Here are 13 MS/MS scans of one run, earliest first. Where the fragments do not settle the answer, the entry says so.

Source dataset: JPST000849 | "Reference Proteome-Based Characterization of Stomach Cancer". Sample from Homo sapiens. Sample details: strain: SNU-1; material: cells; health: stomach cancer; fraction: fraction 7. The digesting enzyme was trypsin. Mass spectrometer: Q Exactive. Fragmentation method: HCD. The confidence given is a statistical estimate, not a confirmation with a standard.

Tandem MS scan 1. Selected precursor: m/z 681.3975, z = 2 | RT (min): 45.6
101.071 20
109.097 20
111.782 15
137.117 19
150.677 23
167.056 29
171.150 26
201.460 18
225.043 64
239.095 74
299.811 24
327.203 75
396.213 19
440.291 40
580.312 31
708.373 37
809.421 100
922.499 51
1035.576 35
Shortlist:
- VVQLITQSPSQR[Label:13C(6)] (confidence 90%)
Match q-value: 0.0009; Protein: Ankyrin repeat domain-containing protein 27 (ANKRD27, Q96NW4); Measured neutral mass: 1360.780 Da; Order not shown by the fragments: V1-Q3, S8-R12
Peaks accounted for: 580.312 = y5; 708.373 = y6 +Q; 809.421 = y7 +T; 922.499 = y8 +I; 1035.576 = y9 +L; 327.203 = b3 +VVQ; 440.291 = b4 +L; 396.213 = y7-H2O(2+); 171.150 = a2; 101.071 = imm. Q

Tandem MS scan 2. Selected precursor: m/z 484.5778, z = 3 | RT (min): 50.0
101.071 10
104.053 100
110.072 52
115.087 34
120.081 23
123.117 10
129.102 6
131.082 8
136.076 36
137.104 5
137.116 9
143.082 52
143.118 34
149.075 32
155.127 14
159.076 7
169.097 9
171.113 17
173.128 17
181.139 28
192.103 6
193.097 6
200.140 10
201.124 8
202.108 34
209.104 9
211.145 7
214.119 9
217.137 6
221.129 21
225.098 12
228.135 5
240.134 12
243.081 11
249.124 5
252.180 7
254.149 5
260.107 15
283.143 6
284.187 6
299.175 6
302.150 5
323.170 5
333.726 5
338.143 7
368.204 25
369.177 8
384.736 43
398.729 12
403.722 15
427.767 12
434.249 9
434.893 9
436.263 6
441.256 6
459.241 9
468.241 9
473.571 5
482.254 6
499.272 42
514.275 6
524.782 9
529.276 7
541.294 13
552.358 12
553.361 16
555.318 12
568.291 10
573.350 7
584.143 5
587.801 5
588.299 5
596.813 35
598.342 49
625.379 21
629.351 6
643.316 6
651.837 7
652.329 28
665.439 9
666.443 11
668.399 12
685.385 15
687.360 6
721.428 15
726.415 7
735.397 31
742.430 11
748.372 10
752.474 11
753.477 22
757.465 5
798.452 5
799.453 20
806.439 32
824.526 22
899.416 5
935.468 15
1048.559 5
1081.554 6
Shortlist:
- MQGSLEAHVNGFR[Label:13C(6)] (confidence 99%)
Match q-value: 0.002; Protein: FACT complex subunit SPT16 (SUPT16H, Q9Y5B9); Measured neutral mass: 1450.712 Da; Order not shown by the fragments: M1-Q2, N10-F12
Peaks accounted for: 181.139 = y1 +R[Label:13C(6)]; 499.272 = y4 +NGF; 598.342 = y5 +V; 735.397 = y6 +H; 368.204 = y6(2+); 806.439 = y7 +A; 403.722 = y7(2+); 935.468 = y8 +E; 468.241 = y8(2+); 1048.559 = y9 +L; 524.782 = y9(2+); 568.291 = y10(2+) +S; 596.813 = y11(2+) +G; 260.107 = b2 +MQ; 482.254 = y4-NH3; 459.241 = y8-H2O(2+); 587.801 = y11-H2O(2+); 588.299 = y11-NH3(2+); 651.837 = y12-H2O(2+); 652.329 = y12-NH3(2+); 243.081 = b2-NH3; 338.143 = int. EAH; 101.071 = imm. Q; 104.053 = imm. M; 110.072 = imm. H; 120.081 = imm. F

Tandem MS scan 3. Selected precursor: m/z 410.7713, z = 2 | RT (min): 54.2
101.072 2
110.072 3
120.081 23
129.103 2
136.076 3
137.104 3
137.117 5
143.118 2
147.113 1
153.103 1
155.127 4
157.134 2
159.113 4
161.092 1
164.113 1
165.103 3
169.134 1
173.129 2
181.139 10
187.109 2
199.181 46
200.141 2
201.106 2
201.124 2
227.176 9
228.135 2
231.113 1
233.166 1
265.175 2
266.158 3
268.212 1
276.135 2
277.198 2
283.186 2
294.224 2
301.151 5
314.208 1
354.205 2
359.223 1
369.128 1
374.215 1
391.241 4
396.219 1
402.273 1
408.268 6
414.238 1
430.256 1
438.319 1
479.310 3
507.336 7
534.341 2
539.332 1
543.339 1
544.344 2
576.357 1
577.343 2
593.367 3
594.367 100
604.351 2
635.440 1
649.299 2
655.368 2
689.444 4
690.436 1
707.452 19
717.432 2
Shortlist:
- LLSVNIR[Label:13C(6)] (confidence 99%)
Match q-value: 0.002; Protein: Bifunctional glutamate/proline--tRNA ligase (EPRS1, P07814); Measured neutral mass: 819.528 Da; Order not shown by the fragments: none
Peaks accounted for: 181.139 = y1 +R[Label:13C(6)]; 294.224 = y2 +I; 408.268 = y3 +N; 507.336 = y4 +V; 594.367 = y5 +S; 707.452 = y6 +L; 227.176 = b2 +LL; 314.208 = b3 +S; 164.113 = y1-NH3; 277.198 = y2-NH3; 391.241 = y3-NH3; 576.357 = y5-H2O; 577.343 = y5-NH3; 689.444 = y6-H2O; 199.181 = a2; 159.113 = int. SV-CO; 173.129 = int. LS-CO; 187.109 = int. SV; 200.141 = int. NI-CO; 201.124 = int. LS; 228.135 = int. NI; 301.151 = int. SVN; 414.238 = int. LSVN

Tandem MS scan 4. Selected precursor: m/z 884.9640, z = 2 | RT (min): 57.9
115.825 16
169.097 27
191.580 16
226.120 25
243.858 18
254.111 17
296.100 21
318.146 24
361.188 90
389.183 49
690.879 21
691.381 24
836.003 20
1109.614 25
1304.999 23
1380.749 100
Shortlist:
- APGYPSSPVTTASGTTLR[Label:13C(6)] (confidence 60%)
Measured neutral mass: 1767.913 Da
Peaks accounted for: 1380.749 = y14; 690.879 = y14(2+); 169.097 = b2 +AP; 226.120 = b3 +G; 389.183 = b4 +Y; 361.188 = a4; 318.146 = int. PGY; 691.381 = y14(2+) M+1

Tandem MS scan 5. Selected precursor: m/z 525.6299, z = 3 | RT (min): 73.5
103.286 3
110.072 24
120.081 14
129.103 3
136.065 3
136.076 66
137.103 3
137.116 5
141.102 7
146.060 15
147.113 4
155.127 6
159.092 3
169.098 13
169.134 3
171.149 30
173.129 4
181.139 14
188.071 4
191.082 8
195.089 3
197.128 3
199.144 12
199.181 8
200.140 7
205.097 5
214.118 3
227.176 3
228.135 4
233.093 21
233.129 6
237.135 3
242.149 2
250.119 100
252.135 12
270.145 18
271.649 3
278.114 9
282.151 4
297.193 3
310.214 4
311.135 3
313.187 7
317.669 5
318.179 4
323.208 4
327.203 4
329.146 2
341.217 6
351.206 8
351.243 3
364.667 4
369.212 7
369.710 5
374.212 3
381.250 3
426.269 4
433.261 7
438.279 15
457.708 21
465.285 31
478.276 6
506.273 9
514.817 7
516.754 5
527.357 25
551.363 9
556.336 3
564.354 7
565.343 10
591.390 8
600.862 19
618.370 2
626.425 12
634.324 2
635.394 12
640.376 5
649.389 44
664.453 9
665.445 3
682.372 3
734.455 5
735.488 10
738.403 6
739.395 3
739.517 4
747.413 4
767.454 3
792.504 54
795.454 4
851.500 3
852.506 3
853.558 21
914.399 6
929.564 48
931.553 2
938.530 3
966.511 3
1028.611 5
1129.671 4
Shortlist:
- NYPATVHGALLSGLR[Label:13C(6)] (confidence 99%)
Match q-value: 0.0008; Protein: Lysine-specific histone demethylase 1A (KDM1A, O60341); Measured neutral mass: 1573.868 Da; Order not shown by the fragments: N1-Y2, G13-L14
Peaks accounted for: 181.139 = y1 +R[Label:13C(6)]; 351.243 = y3 +GL; 438.279 = y4 +S; 551.363 = y5 +L; 664.453 = y6 +L; 735.488 = y7 +A; 792.504 = y8 +G; 929.564 = y9 +H; 465.285 = y9(2+); 514.817 = y10(2+) +V; 1129.671 = y11 +T; 565.343 = y11(2+); 600.862 = y12(2+) +A; 649.389 = y13(2+) +P; 433.261 = y13(3+); 278.114 = b2 +NY; 556.336 = y11-H2O(2+); 640.376 = y13-H2O(2+); 250.119 = a2; 141.102 = int. PA-CO; 169.098 = int. PA; 195.089 = int. HG; 199.181 = int. LL-CO; 227.176 = int. LL; 237.135 = int. VH; 242.149 = int. GAL; 252.135 = int. PAT-H2O; 270.145 = int. PAT; 369.212 = int. PATV; 506.273 = int. PATVH; 110.072 = imm. H; 136.076 = imm. Y

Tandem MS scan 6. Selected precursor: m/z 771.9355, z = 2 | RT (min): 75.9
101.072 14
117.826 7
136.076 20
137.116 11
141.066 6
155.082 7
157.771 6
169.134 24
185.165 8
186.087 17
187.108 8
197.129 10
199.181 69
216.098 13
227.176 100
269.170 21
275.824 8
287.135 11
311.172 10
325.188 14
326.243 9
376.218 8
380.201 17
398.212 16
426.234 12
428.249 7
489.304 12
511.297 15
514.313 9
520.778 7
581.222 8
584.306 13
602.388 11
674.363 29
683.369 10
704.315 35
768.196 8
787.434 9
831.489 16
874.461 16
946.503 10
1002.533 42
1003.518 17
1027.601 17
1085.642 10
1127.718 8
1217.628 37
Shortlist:
- LLVSQGASIYIENK[Label:13C(6)15N(2)] (confidence 99%)
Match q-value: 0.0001; Protein: 26S proteasome non-ATPase regulatory subunit 10 (PSMD10, O75832); Measured neutral mass: 1541.856 Da; Order not shown by the fragments: S4-Q5, G6-S8, N13-K14
Peaks accounted for: 269.170 = y2 +NK[Label:13C(6)15N(2)]; 398.212 = y3 +E; 511.297 = y4 +I; 674.363 = y5 +Y; 787.434 = y6 +I; 1002.533 = y9 +GAS; 1217.628 = y11 +SQ; 227.176 = b2 +LL; 326.243 = b3 +V; 137.116 = y1-H2O; 380.201 = y3-H2O; 199.181 = a2; 186.087 = int. QG; 187.108 = int. VS; 216.098 = int. SQ; 428.249 = int. LVSQ; 101.072 = imm. Q; 136.076 = imm. Y

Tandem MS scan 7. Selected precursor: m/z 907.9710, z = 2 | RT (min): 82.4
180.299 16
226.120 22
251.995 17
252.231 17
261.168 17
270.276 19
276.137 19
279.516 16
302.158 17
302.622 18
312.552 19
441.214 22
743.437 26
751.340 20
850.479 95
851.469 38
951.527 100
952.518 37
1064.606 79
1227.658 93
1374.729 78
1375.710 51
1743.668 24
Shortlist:
- GPASQFYITPSTSLSPR[Label:13C(6)] (confidence 90%)
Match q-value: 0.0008; Protein: YLP motif-containing protein 1 (YLPM1, P49750); Measured neutral mass: 1813.927 Da; Order not shown by the fragments: G1-A3, S4-Q5, P10-R17
Peaks accounted for: 850.479 = y8; 951.527 = y9 +T; 1064.606 = y10 +I; 1227.658 = y11 +Y; 1374.729 = y12 +F; 226.120 = b3 +GPA; 441.214 = b5 +SQ; 751.340 = b7 +FY; 261.168 = y2-NH3; 276.137 = int. QF

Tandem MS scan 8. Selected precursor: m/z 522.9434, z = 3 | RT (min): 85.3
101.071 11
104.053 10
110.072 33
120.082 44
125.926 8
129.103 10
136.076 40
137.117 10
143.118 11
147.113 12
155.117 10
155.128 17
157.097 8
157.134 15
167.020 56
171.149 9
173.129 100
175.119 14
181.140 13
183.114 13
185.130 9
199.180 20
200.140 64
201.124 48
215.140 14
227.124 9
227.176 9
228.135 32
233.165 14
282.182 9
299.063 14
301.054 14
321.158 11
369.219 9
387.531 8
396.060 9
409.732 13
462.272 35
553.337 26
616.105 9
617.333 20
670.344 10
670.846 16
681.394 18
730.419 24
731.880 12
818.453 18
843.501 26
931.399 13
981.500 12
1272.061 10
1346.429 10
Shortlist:
- NLLNMYHQALSTR[Label:13C(6)] (confidence 99%)
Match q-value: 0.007; Protein: Exocyst complex component 3 (EXOC3, O60645); Measured neutral mass: 1565.808 Da; Order not shown by the fragments: N1-L2, L3-Y6, A9-L10
Peaks accounted for: 181.140 = y1 +R[Label:13C(6)]; 282.182 = y2 +T; 369.219 = y3 +S; 553.337 = y5 +AL; 681.394 = y6 +Q; 818.453 = y7 +H; 409.732 = y7(2+); 670.344 = y11(2+); 228.135 = b2 +NL; 200.140 = a2; 101.071 = imm. Q; 104.053 = imm. M; 110.072 = imm. H; 136.076 = imm. Y

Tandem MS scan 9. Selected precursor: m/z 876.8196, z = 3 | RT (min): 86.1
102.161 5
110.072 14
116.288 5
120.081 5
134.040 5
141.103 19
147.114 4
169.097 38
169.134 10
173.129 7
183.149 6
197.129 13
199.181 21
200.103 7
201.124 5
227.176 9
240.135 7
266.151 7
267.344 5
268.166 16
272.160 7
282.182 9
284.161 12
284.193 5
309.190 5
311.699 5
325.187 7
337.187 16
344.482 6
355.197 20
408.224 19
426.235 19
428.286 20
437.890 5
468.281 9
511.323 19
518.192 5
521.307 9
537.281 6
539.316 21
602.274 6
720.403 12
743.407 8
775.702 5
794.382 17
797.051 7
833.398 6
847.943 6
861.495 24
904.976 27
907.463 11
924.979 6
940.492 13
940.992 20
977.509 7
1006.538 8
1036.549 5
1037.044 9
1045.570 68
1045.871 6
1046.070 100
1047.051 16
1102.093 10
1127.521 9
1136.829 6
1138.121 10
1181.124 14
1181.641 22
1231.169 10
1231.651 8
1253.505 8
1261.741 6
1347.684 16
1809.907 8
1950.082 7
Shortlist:
- APVSALPLAPNHLGGGAVVLGAESHASK[Label:13C(6)15N(2)] (confidence 90%)
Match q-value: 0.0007; Protein: Syntaxin-5 (STX5, Q13190); Measured neutral mass: 2627.437 Da; Order not shown by the fragments: A1-P2, P7-L8, P10-L13, G14-V18, G21-E23, S24-K28
Peaks accounted for: 537.281 = y5; 794.382 = y8 +GAE; 907.463 = y9 +L; 1006.538 = y10 +V; 1347.684 = y15; 904.976 = y19(2+); 940.492 = y20(2+) +A; 1045.570 = y22(2+) +PL; 1102.093 = y23(2+) +L; 1181.124 = y25(2+) +SA; 169.097 = b2 +AP; 268.166 = b3 +V; 355.197 = b4 +S; 426.235 = b5 +A; 539.316 = b6 +L; 861.495 = b19(2+); 847.943 = y18-NH3(2+); 1036.549 = y22-H2O(2+); 1037.044 = y22-NH3(2+); 337.187 = b4-H2O; 408.224 = b5-H2O; 521.307 = b6-H2O; 141.103 = a2; 511.323 = a6; 169.134 = int. PV-CO; 197.129 = int. PV; 266.151 = int. PVS-H2O; 272.160 = int. SAL; 282.182 = int. ALP; 284.161 = int. PVS; 468.281 = int. PVSAL; 110.072 = imm. H; 940.992 = y20(2+) M+1; 1046.070 = y22(2+) M+1

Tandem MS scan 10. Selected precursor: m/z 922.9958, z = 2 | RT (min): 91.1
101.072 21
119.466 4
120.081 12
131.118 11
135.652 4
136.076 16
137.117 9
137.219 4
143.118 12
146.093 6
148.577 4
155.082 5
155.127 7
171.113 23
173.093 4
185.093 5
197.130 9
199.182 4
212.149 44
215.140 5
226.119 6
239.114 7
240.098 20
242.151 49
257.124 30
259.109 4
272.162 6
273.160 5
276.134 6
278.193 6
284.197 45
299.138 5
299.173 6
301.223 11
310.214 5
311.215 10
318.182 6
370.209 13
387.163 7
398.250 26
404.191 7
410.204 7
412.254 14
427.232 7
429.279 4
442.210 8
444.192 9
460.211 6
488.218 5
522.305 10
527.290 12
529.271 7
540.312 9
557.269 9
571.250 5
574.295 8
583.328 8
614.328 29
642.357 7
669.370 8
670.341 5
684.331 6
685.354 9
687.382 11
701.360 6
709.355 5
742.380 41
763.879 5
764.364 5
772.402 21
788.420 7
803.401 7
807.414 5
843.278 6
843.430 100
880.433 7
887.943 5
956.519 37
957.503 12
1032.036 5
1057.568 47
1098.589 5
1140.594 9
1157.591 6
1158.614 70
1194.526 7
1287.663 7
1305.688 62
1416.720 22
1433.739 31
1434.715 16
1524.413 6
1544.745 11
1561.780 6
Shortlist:
- GLIQQFTTITGASESVGK[Label:13C(6)15N(2)] (confidence 99%)
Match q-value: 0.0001; Protein: UBX domain-containing protein 7 (UBXN7, O94888); Measured neutral mass: 1843.977 Da; Order not shown by the fragments: G1-L2
Peaks accounted for: 155.127 = y1 +K[Label:13C(6)15N(2)]; 212.149 = y2 +G; 311.215 = y3 +V; 398.250 = y4 +S; 527.290 = y5 +E; 614.328 = y6 +S; 685.354 = y7 +A; 742.380 = y8 +G; 843.430 = y9 +T; 956.519 = y10 +I; 1057.568 = y11 +T; 1158.614 = y12 +T; 1305.688 = y13 +F; 1433.739 = y14 +Q; 1561.780 = y15 +Q; 171.113 = b2 +GL; 284.197 = b3 +I; 412.254 = b4 +Q; 540.312 = b5 +Q; 687.382 = b6 +F; 788.420 = b7 +T; 137.117 = y1-H2O; 1140.594 = y12-H2O; 1287.663 = y13-H2O; 1416.720 = y14-NH3; 1544.745 = y15-NH3; 772.402 = y15-H2O(2+); 522.305 = b5-H2O; 669.370 = b6-H2O; 143.118 = a2; 197.130 = int. TI-H2O; 215.140 = int. TI; 242.151 = int. IQ; 257.124 = int. QQ; 272.162 = int. ITG; 276.134 = int. QF; 370.209 = int. IQQ; 404.191 = int. QQF; 101.072 = imm. Q; 120.081 = imm. F

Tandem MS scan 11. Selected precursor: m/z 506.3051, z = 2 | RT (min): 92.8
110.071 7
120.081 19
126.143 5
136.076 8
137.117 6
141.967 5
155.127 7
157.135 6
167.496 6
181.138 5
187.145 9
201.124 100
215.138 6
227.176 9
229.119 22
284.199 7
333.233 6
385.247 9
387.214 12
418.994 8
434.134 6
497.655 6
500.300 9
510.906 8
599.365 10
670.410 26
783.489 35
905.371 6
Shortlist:
- DILAVLTMK[Label:13C(6)15N(2)] (confidence 99%)
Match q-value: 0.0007; Protein: Heat shock 70 kDa protein 14 (HSPA14, Q0VDF9); Measured neutral mass: 1010.596 Da; Order not shown by the fragments: D1-I2, T7-M8
Peaks accounted for: 155.127 = y1 +K[Label:13C(6)15N(2)]; 387.214 = y3 +TM; 500.300 = y4 +L; 599.365 = y5 +V; 670.410 = y6 +A; 783.489 = y7 +L; 229.119 = b2 +DI; 137.117 = y1-H2O; 201.124 = a2; 187.145 = int. LT-CO; 215.138 = int. LT; 227.176 = int. IL; 284.199 = int. LAV; 385.247 = int. AVLT

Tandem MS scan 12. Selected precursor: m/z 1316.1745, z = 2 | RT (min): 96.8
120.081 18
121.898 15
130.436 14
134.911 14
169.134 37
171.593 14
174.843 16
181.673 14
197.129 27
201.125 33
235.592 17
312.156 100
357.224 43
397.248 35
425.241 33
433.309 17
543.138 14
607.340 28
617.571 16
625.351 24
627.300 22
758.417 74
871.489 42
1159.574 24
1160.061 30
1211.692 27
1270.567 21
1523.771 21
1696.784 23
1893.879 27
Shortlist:
- ISIPVDISDSDMM[Oxidation]LNIINSSITTK[Label:13C(6)15N(2)] (confidence 50%)
- ISIPVDISDSDM[Oxidation]MLNIINSSITTK[Label:13C(6)15N(2)] (confidence 40%)
The doubt is over which residue is modified.
Protein: T-complex protein 1 subunit gamma (CCT3, P49368); Measured neutral mass: 2630.334 Da
Peaks accounted for (first sequence): 357.224 = y3 +TTK[Label:13C(6)15N(2)]; 758.417 = y7; 871.489 = y8 +I; 1211.692 = y11 +LNI; 1893.879 = y17; 1159.574 = y21(2+); 201.125 = b2 +IS; 625.351 = b6; 607.340 = b6-H2O; 312.156 = int. PVD; 425.241 = int. IPVD; 627.300 = int. PVDISD

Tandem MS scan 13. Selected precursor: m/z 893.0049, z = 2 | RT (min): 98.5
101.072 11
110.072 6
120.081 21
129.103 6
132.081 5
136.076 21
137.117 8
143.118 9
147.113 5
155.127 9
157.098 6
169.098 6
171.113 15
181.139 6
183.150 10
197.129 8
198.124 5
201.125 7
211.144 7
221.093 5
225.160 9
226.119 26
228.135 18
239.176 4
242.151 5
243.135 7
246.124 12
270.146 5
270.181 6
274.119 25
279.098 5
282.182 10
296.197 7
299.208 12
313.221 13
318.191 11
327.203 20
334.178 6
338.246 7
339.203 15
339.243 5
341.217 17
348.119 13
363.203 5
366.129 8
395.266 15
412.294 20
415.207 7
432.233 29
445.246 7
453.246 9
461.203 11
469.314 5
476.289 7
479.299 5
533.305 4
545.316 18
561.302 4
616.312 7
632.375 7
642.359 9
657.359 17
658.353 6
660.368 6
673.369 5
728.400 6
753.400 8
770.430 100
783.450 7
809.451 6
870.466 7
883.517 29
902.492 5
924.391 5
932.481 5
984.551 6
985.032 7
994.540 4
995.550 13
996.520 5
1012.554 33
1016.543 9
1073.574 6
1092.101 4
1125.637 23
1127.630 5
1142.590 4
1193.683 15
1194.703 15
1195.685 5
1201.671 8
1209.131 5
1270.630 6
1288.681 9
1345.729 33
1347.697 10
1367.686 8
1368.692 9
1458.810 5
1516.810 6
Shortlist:
- VGLGLGYLELPQINYK[Label:13C(6)15N(2)] (confidence 99%)
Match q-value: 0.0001; Protein: Protein flightless-1 homolog (FLII, Q13045); Measured neutral mass: 1783.995 Da; Order not shown by the fragments: V1-G2, G6-Y7
Peaks accounted for: 155.127 = y1 +K[Label:13C(6)15N(2)]; 318.191 = y2 +Y; 432.233 = y3 +N; 545.316 = y4 +I; 673.369 = y5 +Q; 770.430 = y6 +P; 883.517 = y7 +L; 1012.554 = y8 +E; 1125.637 = y9 +L; 1345.729 = y11 +GY; 1458.810 = y12 +L; 157.098 = b2 +VG; 270.181 = b3 +L; 327.203 = b4 +G; 660.368 = b7 +LGY; 902.492 = b9 +LE; 137.117 = y1-H2O; 415.207 = y3-NH3; 753.400 = y6-NH3; 994.540 = y8-H2O; 479.299 = b6-H2O; 642.359 = b7-H2O; 129.103 = a2; 299.208 = a4; 632.375 = a7; 228.135 = int. GLG; 334.178 = int. LGY; 339.203 = int. LPQ; 341.217 = int. GLGL; 453.246 = int. PQIN; 616.312 = int. PQINY; 101.072 = imm. Q; 136.076 = imm. Y